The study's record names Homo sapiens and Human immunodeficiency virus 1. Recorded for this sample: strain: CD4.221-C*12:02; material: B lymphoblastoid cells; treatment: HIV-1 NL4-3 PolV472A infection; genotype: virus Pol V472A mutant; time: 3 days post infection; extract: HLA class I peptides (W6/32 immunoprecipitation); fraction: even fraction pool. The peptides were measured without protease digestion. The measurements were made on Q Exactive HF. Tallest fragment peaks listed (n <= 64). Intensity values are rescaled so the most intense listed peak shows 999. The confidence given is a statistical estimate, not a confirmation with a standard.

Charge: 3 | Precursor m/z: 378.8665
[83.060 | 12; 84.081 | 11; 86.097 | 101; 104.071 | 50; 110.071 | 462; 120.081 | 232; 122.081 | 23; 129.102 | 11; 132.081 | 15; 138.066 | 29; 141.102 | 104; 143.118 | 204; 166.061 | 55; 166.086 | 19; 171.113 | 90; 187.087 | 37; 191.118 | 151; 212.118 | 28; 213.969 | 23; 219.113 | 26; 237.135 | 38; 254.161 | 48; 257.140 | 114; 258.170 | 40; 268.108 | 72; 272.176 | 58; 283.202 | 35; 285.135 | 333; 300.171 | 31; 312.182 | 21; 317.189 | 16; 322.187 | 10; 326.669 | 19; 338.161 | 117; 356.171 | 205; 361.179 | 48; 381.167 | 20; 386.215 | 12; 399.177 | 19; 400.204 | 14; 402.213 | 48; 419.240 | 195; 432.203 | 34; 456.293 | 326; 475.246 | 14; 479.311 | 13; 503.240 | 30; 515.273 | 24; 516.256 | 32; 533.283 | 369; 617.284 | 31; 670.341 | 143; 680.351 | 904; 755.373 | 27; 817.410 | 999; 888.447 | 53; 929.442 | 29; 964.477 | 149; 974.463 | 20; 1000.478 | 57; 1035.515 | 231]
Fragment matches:
110.07 → immonium H
120.08 → immonium F
143.12 → a2
166.09 → y1
171.11 → b2
191.12 → internal AF-28
219.11 → internal AF
254.16 → internal PR
257.14 → internal FH-28
285.14 → internal FH
300.17 → b3-18
322.19 → y2
356.17 → internal AFH
399.18 → internal HFN
402.21 → y3-17
419.24 → y3
432.20 → internal FHF
503.24 → internal AFHF
515.27 → y4-18
516.26 → y4-17
533.28 → y4
680.35 → y5
817.41 → y6
964.48 → y7
1035.52 → y8
Likeliest peptide: VAFHFNPRF
How sure: 99%
Modifications: none | Chemical formula: C56H75N15O11 | Precursor error: +0.5 ppm